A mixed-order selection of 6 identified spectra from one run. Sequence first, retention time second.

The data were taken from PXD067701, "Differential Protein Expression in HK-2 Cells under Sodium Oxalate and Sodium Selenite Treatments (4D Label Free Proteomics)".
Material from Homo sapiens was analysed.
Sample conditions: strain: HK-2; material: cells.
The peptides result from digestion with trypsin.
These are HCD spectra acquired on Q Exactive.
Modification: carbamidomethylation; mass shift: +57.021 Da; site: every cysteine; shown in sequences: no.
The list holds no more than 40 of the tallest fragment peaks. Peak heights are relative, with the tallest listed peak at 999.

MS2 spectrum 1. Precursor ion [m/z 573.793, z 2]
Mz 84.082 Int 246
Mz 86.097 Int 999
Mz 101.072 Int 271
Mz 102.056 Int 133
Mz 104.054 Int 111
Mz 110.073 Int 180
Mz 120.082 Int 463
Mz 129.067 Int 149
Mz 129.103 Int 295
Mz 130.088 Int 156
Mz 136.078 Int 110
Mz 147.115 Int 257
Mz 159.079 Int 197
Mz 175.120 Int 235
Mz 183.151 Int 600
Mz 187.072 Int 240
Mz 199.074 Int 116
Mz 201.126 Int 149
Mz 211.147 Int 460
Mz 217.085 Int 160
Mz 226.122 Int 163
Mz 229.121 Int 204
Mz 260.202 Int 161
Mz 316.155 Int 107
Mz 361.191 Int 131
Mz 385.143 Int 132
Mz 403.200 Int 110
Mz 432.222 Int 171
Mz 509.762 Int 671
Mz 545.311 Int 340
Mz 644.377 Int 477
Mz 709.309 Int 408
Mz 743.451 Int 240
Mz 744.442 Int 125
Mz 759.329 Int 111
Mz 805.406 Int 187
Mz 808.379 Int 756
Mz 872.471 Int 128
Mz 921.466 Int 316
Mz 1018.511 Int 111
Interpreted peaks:
84.082 → imm(K-NH3)
86.097 → imm(L/I)
101.072 → a2
102.056 → imm(E)
129.067 → b2
129.103 → y1-H2O
130.088 → y1-NH3
147.115 → y1
183.151 → PL-CO internal
211.147 → PL internal
226.122 → b3
260.202 → y2
509.762 → y8^2
709.309 → y5
759.329 → PLVCCE internal
808.379 → y6
921.466 → y7
1018.511 → y8
Possible identities:
#1 GAPLVCCEIK (confidence 99%)
RT: 25.3 min

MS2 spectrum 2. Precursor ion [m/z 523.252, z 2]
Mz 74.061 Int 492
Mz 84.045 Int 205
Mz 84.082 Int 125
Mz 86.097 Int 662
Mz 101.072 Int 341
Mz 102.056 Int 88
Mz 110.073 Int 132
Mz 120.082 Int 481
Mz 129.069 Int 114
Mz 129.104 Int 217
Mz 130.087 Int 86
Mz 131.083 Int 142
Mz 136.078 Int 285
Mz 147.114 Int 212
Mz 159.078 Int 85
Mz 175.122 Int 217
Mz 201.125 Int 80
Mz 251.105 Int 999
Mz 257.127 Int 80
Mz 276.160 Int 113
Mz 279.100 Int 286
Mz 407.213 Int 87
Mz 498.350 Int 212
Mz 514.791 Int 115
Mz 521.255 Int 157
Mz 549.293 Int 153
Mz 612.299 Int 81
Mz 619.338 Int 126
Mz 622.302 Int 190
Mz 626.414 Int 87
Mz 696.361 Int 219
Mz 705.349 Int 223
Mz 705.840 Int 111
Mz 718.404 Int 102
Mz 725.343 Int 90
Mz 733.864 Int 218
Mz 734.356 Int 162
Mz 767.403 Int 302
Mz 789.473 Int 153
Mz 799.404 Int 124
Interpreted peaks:
84.045 → imm(E-H2O)
84.082 → imm(K-NH3)
102.056 → imm(E)
120.082 → imm(F)
129.104 → y1-H2O
130.087 → y1-NH3
136.078 → imm(Y)
147.114 → y1
251.105 → a2
276.160 → y2
279.100 → b2
549.293 → y5
696.361 → y6
767.403 → y7
Possible identities:
#1 DYAFSSVEK (confidence 99%)
RT: 24.1 min

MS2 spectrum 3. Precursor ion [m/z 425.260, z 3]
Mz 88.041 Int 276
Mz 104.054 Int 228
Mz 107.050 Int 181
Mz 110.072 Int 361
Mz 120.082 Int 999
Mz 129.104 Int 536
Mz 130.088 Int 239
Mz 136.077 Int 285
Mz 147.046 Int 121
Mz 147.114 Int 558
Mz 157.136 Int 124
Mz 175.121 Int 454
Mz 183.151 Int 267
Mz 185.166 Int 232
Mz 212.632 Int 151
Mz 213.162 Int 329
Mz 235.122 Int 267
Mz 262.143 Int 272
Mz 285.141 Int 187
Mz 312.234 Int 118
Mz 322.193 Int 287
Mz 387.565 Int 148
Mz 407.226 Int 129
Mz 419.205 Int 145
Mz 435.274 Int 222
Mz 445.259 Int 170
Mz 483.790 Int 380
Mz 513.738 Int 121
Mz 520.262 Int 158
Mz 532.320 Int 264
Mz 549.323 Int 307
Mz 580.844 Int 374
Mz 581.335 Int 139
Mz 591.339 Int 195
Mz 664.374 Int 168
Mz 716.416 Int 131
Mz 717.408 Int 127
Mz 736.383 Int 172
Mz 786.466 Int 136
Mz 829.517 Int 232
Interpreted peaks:
88.041 → imm(D)
110.072 → imm(H)
129.104 → y1-H2O
130.088 → y1-NH3
147.114 → y1
183.151 → a2
262.143 → y2
387.565 → y10^3
445.259 → b4
483.790 → y8^2
532.320 → y9^2
580.844 → y10^2
716.416 → y6
829.517 → y7
Possible identities:
#1 LPPHILEVIDK (confidence 99%)
RT: 54.5 min

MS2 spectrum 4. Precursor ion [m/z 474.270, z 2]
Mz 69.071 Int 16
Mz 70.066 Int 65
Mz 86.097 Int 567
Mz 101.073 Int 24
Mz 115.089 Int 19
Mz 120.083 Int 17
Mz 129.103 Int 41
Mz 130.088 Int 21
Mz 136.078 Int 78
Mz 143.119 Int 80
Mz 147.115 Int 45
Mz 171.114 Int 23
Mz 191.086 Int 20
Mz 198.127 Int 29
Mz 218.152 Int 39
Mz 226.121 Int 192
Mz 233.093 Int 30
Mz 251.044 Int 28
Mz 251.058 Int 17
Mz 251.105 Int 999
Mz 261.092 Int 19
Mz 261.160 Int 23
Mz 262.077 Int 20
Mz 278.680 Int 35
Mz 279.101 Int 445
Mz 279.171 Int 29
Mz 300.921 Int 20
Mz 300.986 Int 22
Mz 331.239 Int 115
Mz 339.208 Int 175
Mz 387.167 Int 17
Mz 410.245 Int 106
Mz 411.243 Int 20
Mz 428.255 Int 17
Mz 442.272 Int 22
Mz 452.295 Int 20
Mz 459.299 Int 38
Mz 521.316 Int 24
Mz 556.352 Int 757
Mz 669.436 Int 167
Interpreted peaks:
70.066 → imm(P)
86.097 → imm(L/I)
101.073 → imm(Q)
129.103 → y1-H2O
130.088 → y1-NH3
136.078 → imm(Y)
147.115 → y1
198.127 → PQ-CO internal
218.152 → y2
226.121 → PQ internal
251.105 → a2
261.092 → b2-H2O
278.680 → y5^2
279.101 → b2
331.239 → y3
339.208 → IPQ internal
410.245 → PQLA internal
442.272 → y4-NH3
452.295 → IPQL internal
459.299 → y4
556.352 → y5
669.436 → y6
Possible identities:
#1 DYIPQLAK (confidence 99%)
RT: 34.5 min

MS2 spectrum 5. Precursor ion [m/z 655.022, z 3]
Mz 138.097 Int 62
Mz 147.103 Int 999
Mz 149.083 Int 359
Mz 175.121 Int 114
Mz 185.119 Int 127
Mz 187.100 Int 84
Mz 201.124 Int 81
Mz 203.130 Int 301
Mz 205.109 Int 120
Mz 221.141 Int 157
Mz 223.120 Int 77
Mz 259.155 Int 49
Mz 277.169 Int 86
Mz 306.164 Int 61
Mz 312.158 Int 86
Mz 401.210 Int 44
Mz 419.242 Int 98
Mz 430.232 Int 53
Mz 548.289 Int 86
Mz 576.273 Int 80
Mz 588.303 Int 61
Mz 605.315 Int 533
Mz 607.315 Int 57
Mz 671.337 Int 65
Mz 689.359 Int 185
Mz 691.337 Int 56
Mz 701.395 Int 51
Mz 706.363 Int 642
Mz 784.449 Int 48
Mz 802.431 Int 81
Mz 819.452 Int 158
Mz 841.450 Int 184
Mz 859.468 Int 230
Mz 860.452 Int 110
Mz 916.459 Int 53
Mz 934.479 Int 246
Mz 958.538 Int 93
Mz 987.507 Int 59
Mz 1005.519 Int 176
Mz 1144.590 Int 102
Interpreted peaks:
175.121 → y1
306.164 → y2
312.158 → PVD internal
401.210 → ADLT internal
419.242 → y3
548.289 → y4
576.273 → b5
605.315 → y5
671.337 → b6-H2O
689.359 → b6
701.395 → PVDYLL internal
706.363 → y6
802.431 → b7
819.452 → y7
841.450 → b8-H2O
859.468 → b8
916.459 → y8-H2O
934.479 → y8
958.538 → b9
987.507 → y9-H2O
1005.519 → y9
1144.590 → b11
Possible identities:
#1 TPVDYLLGVADLTGELMR (confidence 99%)
RT: 144.7 min

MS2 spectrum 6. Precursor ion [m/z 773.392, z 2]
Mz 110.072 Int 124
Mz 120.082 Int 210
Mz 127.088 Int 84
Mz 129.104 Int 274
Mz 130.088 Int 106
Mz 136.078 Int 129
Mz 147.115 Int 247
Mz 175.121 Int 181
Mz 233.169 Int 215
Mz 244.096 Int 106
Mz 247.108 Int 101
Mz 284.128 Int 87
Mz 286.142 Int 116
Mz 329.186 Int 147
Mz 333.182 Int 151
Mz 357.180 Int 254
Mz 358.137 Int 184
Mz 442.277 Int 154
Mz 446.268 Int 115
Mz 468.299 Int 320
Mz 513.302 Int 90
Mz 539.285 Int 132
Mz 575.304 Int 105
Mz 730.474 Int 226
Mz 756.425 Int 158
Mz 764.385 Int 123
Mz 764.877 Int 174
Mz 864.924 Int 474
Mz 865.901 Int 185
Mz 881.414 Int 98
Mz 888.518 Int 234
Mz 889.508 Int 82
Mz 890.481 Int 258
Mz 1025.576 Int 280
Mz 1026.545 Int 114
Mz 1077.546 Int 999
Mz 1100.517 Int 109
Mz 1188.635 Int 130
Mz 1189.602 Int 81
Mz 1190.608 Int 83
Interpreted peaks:
110.072 → imm(H)
129.104 → y1-H2O
130.088 → y1-NH3
136.078 → imm(Y)
147.115 → y1
333.182 → y3
358.137 → b3
446.268 → y4
764.385 → p-H2O^2
764.877 → p-NH3^2
888.518 → y8
1025.576 → y9
1100.517 → b9
1188.635 → y10
Possible identities:
#1 DNQYHSLLELGEK (confidence 99%)
RT: 44.3 min